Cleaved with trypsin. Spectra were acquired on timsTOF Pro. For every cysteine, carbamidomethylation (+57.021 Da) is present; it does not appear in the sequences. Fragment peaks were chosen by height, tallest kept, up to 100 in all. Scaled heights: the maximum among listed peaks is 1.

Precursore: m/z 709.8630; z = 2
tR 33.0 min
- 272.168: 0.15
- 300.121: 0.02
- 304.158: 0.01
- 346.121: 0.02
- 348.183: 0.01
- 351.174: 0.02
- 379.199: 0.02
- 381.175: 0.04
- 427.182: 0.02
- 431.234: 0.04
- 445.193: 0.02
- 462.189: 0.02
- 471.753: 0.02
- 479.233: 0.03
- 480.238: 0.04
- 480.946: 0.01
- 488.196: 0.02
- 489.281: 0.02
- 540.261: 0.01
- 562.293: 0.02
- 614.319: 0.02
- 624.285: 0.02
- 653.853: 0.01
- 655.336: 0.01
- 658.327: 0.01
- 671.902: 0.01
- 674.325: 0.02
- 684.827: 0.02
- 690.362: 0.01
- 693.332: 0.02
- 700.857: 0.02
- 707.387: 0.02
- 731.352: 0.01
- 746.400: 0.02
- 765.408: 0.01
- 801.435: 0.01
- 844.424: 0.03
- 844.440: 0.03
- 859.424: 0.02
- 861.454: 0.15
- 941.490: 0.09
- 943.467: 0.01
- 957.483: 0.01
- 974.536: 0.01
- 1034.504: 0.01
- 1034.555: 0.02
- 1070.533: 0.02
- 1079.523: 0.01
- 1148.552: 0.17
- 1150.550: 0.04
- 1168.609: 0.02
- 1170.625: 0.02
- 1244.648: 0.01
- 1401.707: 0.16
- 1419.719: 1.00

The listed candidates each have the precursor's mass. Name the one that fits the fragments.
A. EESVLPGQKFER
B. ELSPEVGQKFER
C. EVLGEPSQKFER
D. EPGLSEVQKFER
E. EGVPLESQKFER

A

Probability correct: 99%
Assigned peaks: y2 = 304.158 | y5 = 707.387 | y7 = 861.454 | y7 2+ = 431.234 | y8 = 974.536 | b3 = 346.121 | b4 = 445.193 | b6 = 655.336 | y4-NH3 = 562.293 | y5-NH3 = 690.362 | y6-H2O = 746.400 | y7-NH3 = 844.424 | b4-H2O = 427.182 | b5-H2O = 540.261 | precursor-H2O 2+ = 700.857
Probable second peptide in the scan: NHVQPIGMGVDPR (2+, m/z 710.36): b3 = 351.174 | b4 = 479.233 | y6 = 674.325 | y7 = 731.352 | y9 = 941.490 | b11 = 1148.552 | y11 = 1168.609